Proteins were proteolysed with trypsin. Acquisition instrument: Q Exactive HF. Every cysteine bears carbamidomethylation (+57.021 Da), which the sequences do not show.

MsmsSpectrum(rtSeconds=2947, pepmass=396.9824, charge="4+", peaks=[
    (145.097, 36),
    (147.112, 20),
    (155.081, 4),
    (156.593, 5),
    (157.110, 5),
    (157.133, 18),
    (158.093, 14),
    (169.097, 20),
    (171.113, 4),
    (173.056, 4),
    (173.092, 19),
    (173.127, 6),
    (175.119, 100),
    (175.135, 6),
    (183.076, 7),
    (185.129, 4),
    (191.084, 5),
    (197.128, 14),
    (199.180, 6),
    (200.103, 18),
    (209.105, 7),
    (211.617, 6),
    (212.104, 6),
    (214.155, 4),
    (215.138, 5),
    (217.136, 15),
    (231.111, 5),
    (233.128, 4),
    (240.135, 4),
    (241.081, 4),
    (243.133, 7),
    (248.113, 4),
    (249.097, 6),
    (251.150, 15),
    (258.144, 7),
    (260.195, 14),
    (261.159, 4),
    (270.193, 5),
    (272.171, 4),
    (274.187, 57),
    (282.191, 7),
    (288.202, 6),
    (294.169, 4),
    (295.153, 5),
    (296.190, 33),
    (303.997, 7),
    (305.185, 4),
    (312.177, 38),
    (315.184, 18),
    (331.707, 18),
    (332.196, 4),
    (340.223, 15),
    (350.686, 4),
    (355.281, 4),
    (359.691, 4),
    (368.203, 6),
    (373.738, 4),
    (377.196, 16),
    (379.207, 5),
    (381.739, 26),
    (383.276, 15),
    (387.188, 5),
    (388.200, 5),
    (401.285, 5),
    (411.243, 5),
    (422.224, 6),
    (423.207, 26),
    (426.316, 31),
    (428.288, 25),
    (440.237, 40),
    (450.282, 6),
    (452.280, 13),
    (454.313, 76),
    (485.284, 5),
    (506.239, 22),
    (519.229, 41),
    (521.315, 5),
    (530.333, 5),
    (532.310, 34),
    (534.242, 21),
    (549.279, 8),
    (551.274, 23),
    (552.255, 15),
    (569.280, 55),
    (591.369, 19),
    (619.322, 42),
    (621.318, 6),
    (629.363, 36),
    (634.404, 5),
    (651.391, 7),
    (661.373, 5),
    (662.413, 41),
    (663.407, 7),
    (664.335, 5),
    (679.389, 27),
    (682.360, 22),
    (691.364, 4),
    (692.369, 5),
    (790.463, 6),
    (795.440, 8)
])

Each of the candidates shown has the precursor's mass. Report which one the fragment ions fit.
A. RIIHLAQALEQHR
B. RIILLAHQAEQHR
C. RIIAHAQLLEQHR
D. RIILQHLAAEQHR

Candidate C. b and y ions that find a matching peak: 9 for A, 7 for B, 16 for C and 7 for D.

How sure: 99%
Assigned peaks:
ion	m/z
y2++	156.593
y1-H2O	157.110
int IA-CO	157.133
y1-NH3	158.093
y1	175.119
int IA	185.129
int AQ	200.103
int AH	209.105
int LE-CO	215.138
int LE	243.133
b2	270.193
y2-H2O	294.169
y2-NH3	295.153
b5++	296.190
y2	312.177
b6++	331.707
a3	355.281
b3	383.276
y3-H2O	422.224
y3-NH3	423.207
a4	426.316
y3	440.237
b8++	452.280
b4	454.313
y4-H2O	551.274
y4-NH3	552.255
y4	569.280
b5	591.369
b6	662.413
y5	682.360
b7	790.463
y6	795.440